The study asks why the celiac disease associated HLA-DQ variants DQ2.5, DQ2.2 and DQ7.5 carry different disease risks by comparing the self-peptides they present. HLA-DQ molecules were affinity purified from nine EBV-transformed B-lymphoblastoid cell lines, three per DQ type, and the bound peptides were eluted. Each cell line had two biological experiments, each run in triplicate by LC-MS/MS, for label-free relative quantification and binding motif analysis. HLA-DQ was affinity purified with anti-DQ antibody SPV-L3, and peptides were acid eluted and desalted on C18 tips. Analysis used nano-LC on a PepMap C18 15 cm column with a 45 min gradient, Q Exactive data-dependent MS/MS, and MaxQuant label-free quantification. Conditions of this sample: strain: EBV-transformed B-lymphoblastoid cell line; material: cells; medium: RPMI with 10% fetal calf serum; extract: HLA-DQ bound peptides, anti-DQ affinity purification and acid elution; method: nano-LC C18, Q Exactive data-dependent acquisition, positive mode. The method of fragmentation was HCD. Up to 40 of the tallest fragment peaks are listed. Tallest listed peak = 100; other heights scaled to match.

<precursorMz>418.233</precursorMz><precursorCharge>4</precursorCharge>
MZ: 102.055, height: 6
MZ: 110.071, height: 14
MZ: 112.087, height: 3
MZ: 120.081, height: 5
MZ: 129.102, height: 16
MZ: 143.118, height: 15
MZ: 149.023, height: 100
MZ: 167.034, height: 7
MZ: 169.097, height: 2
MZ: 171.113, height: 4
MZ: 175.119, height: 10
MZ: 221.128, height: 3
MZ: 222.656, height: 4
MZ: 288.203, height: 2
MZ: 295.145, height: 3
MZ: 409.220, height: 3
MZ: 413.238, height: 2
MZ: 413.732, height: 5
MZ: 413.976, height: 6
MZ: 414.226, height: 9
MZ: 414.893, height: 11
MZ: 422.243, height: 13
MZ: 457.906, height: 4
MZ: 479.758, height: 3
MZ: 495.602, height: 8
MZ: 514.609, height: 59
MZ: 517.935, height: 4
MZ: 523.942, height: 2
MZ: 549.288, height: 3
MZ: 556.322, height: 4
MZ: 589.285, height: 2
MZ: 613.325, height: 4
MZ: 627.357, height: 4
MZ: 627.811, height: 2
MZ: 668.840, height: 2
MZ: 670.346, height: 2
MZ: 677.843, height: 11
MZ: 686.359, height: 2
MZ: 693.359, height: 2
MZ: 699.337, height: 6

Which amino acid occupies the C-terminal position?
R, that is, arginine.

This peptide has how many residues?
The peptide is 14 residues long.

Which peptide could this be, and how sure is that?
1) KGLEQRDQAAERLR - 99%

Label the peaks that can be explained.
* 102.06 = imm. E
* 112.09 = imm. R-NH3
* 143.12 = int(GL-CO)
* 169.10 = b2-NH3
* 171.11 = int(GL)
* 175.12 = y1
* 222.66 = y3++
* 288.20 = y2
* 413.24 = y7-H2O++
* 413.73 = precursor-H2O++++
* 413.98 = precursor-NH3++++
* 414.23 = b7++
* 414.89 = y10+++
* 422.24 = y7++
* 457.91 = y11+++
* 479.76 = y8++
* 495.60 = y12+++
* 514.61 = y13+++
* 549.29 = b10++
* 556.32 = y4-NH3
* 613.33 = y10-NH3++
* 627.36 = y5-NH3
* 677.84 = y11-NH3++
* 686.36 = y11++

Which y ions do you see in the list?
y1, y2, y3, y7, y8, y10, y11, y12 and y13.

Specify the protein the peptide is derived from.
TNFAIP3-interacting protein 1 (TNIP1, Q15025), residues 228 to 241.

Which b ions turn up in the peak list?
b7 and b10.

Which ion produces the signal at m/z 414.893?
Identity of m/z 414.893: y10+++ - the last 10 residues (QRDQAAERLR), charge 3+.